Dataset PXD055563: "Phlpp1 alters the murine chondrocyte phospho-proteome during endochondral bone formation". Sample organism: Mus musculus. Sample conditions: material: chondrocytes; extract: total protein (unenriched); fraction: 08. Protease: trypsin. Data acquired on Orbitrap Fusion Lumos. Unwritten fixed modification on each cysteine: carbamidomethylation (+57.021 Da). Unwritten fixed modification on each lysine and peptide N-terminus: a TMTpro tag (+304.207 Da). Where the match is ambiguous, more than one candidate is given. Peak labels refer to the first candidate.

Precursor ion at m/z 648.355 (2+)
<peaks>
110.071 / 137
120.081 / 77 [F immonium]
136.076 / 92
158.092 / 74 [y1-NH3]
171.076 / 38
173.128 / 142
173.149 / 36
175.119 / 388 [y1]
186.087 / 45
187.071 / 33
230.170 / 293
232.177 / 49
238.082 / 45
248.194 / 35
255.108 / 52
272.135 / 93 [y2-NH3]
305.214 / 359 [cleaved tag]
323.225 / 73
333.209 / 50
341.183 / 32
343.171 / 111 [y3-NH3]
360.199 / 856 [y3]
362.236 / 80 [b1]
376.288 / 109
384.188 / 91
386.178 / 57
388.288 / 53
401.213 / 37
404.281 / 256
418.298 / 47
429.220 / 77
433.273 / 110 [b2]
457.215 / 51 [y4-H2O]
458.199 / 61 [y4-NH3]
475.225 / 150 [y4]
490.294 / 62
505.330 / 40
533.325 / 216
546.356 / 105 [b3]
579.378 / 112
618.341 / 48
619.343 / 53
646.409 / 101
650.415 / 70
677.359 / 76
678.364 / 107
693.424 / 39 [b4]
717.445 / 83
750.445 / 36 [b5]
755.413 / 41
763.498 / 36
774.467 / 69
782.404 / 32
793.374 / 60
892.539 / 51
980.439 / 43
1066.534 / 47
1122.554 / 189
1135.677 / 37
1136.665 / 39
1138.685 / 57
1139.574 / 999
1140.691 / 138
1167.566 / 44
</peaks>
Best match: GALFGAN(+0.98)ANR
Est. probability: 99%
PTMs: deamidation on N7
Formula: C50[13C]7H91N15[15N]2O17
Calculated monoisotopic mass: 1294.6954 Da
Matched intensity: 35%
Protein: V-type proton ATPase subunit E 1 (Atp6v1e1, P50518)
Measured neutral mass: 1294.695 Da